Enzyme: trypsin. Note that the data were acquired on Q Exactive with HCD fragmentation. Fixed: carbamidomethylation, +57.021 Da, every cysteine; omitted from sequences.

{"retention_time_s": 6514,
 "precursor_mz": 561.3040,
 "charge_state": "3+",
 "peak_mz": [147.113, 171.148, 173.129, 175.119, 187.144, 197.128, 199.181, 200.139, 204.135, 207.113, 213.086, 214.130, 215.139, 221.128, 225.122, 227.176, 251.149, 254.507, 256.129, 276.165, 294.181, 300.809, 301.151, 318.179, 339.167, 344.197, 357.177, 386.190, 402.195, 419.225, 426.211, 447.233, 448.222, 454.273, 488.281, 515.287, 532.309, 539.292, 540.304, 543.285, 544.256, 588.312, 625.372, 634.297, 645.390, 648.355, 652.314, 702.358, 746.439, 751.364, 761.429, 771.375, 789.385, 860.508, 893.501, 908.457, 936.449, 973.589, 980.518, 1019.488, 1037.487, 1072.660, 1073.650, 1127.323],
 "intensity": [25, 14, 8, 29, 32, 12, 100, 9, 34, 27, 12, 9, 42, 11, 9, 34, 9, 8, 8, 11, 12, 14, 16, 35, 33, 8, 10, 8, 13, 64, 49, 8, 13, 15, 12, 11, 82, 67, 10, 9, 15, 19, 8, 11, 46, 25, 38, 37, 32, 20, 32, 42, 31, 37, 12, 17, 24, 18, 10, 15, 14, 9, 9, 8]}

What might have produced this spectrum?
GRPDLYSFTLITNGK
Chance of being right: 0.99

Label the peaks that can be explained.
{"147.11": "y1", "204.14": "y2", "318.18": "y3", "419.23": "y4", "532.31": "y5", "645.39": "y6", "746.44": "y7", "893.50": "y8", "214.13": "b2", "426.21": "b4", "539.29": "b5", "702.36": "b6", "789.39": "b7", "936.45": "b8", "1037.49": "b9", "301.15": "y3-NH3", "402.20": "y4-NH3", "515.29": "y5-NH3", "771.38": "b7-H2O", "386.19": "b7-H2O++", "1019.49": "b9-H2O", "908.46": "a8", "187.14": "internal TL-CO", "197.13": "internal TL-H2O", "199.18": "internal LI-CO", "213.09": "internal PD", "215.14": "internal TL", "227.18": "internal LI"}

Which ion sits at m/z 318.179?
Ion y3 is the peak at m/z 318.179: the last 3 residues (NGK), charge 1+.

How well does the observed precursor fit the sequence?
The calculated m/z equals 561.3018; accordingly, the error equals +3.9 ppm.